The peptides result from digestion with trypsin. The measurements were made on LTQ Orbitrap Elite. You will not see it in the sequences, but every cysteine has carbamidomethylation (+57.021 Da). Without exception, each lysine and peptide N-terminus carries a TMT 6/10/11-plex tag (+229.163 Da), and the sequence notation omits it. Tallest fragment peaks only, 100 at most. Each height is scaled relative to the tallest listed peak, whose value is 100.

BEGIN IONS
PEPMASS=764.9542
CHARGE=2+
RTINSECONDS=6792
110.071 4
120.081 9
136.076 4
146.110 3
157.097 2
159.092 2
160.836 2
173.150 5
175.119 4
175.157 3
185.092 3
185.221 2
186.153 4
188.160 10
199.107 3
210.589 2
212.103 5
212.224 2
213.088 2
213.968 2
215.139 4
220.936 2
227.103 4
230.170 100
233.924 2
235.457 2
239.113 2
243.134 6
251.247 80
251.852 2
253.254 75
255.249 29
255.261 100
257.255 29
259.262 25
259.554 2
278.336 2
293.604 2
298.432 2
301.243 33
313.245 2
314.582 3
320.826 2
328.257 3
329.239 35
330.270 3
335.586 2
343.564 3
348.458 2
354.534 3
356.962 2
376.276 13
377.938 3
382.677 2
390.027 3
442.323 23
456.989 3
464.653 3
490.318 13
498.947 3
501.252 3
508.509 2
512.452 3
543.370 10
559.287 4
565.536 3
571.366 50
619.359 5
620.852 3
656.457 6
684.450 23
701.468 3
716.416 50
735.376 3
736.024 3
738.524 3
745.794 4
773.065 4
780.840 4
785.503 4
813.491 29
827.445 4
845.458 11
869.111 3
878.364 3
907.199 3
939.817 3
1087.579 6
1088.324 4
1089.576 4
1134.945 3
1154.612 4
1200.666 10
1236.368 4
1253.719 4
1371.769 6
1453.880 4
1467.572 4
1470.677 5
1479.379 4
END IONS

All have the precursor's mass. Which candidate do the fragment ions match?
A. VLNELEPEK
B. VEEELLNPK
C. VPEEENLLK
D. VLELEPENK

Answer D: VLELEPENK.

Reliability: 99%
Peak labels:
tag ion	230.170
a1+	301.243
b1+	329.239
y1+	376.276
b2+	442.323
y2+	490.318
a3+	543.370
b3+	571.366
y3+	619.359
a4+	656.457
b4+	684.450
y4+	716.416
b5+	813.491
y5-H2O+	827.445
y5+	845.458
y7+	1087.579
y8+	1200.666